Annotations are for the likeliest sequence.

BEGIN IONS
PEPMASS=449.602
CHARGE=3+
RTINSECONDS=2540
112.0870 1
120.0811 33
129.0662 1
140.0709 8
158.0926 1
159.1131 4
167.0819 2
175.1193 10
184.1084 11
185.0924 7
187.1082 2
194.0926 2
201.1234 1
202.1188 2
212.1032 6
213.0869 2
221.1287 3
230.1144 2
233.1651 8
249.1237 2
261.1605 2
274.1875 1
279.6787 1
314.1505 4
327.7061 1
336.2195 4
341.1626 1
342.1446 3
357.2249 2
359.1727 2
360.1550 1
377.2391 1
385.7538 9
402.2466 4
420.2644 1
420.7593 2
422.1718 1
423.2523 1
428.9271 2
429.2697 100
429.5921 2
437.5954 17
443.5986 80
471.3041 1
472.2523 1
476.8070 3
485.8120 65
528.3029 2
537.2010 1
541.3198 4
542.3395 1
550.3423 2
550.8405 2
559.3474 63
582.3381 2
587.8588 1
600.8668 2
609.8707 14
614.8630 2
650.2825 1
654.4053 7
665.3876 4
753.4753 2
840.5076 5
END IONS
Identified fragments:
- 175.1193: y1 +R
- 274.1875: y2 +V
- 402.2466: y3 +Q
- 279.6787: y4^2 +R
- 336.2195: y5^2 +L
- 385.7538: y6^2 +V
- 429.2697: y7^2 +S
- 485.8120: y8^2 +L
- 559.3474: y9^2 +F
- 609.8707: y10^2 +T
- 230.1144: b2 +QT
- 158.0926: y1-17
- 541.3198: y4-17
- 654.4053: y5-17
- 327.7061: y5-17^2
- 753.4753: y6-17
- 377.2391: y6-17^2
- 840.5076: y7-17
- 420.2644: y7-18^2
- 420.7593: y7-17^2
- 476.8070: y8-18^2
- 550.3423: y9-18^2
- 600.8668: y10-18^2
- 212.1032: b2-18
- 213.0869: b2-17
- 359.1727: b3-18
- 360.1550: b3-17
- 472.2523: b4-18
- 528.3029: b9-18^2
- 202.1188: a2
- 443.5986: p-18^3
- 159.1131: internal SV-28
- 187.1082: internal SV
- 201.1234: internal LS
- 221.1287: internal TF-28
- 233.1651: internal FL-28
- 249.1237: internal TF
- 261.1605: internal FL
- 112.0870: Imm-R-17
- 120.0811: Imm-F
- 550.8405: y9-18^2+i
Match: QTFLSVLRQVR
Chance of being right: 0.99
PTMs: none
Chemical formula: C60H103N19O16
Intensity explained: 86%
Backbone bonds with an ion: 10 of 10
Precursor neutral mass: 1345.784 Da

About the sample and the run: Experimental condition: run type: standard. Precursors were fragmented using HCD. Material: synthetic peptides.